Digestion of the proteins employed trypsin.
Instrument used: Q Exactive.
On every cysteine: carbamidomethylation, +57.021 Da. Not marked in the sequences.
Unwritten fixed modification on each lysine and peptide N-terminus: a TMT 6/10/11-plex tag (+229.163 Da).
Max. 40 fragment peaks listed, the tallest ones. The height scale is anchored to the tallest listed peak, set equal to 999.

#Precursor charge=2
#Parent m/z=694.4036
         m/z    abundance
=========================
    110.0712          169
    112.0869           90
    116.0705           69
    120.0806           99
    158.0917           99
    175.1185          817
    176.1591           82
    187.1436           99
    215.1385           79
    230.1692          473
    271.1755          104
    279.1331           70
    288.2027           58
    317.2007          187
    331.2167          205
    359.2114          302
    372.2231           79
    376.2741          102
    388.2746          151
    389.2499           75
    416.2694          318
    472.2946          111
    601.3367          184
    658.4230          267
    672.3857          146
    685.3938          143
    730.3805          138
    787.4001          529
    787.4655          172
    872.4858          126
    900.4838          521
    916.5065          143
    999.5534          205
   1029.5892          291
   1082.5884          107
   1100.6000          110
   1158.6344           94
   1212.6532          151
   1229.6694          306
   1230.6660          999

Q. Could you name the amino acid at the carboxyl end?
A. Arginine [R].

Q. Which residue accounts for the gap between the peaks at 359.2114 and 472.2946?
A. A gap of 113.0832 fits leucine or isoleucine (L/I), residue mass 113.0841.

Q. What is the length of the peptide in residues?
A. 10 residues.

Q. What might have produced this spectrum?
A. ELEEGIVTLR - 0.99

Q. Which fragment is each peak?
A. 175.1185 y1; 787.4001 b5; 900.4838 b6; 230.1692 intact tag; 359.2114 b1; 1029.5892 y9; 658.4230 y6; 331.2167 a1; 999.5534 b7; 601.3367 b3; 787.4655 y7; 685.3938 precursor-H2O(2+); 916.5065 y8; 730.3805 b4; 872.4858 a6; 472.2946 b2; 1100.6000 b8; 1082.5884 b8-H2O; 271.1755 y2-NH3; 158.0917 y1-NH3; 187.1436 internal TL-CO; 112.0869 imm R-NH3; 215.1385 internal TL; 372.2231 y3-NH3; 389.2499 y3; 288.2027 y2

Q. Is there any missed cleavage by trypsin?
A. The peptide contains none.